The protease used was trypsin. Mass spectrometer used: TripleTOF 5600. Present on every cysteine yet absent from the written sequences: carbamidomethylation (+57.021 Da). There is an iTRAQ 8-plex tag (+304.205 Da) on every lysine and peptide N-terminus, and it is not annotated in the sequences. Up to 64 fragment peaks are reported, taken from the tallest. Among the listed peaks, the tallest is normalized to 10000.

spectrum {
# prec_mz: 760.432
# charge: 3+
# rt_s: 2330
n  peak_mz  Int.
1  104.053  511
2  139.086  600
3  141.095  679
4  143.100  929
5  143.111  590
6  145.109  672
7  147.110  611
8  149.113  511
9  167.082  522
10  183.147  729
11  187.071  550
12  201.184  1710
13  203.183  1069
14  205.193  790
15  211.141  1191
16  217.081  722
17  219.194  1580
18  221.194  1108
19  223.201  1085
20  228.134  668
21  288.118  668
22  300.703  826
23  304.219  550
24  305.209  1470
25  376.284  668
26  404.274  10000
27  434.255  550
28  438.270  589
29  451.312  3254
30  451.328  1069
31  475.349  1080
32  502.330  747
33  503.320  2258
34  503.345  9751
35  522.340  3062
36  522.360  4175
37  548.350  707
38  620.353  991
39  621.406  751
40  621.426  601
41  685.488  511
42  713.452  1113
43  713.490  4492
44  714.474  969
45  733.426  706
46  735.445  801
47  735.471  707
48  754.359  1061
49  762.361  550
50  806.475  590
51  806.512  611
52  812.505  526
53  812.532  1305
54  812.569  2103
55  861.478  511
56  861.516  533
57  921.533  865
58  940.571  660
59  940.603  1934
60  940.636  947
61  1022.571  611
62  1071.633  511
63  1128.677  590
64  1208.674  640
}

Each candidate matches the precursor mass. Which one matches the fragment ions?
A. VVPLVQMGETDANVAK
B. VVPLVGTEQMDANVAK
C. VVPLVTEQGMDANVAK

Answer: A
b and y ions that find a matching peak: 14 for A, 10 for B and 10 for C.

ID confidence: 99%
Marked peaks:
mz,ion
104.053,imm(M)
187.071,internal GE
217.081,internal TD
228.134,internal VQ
288.118,internal GET
376.284,a1
404.274,b1
438.270,internal PLVQ
451.312,y1
475.349,a2
503.345,b2
522.360,y2
621.426,y3
685.488,a4
713.490,b4
735.471,y4
806.512,y5
812.569,b5
921.533,y6
940.603,b6
1022.571,y7
1071.633,b7
1128.677,b8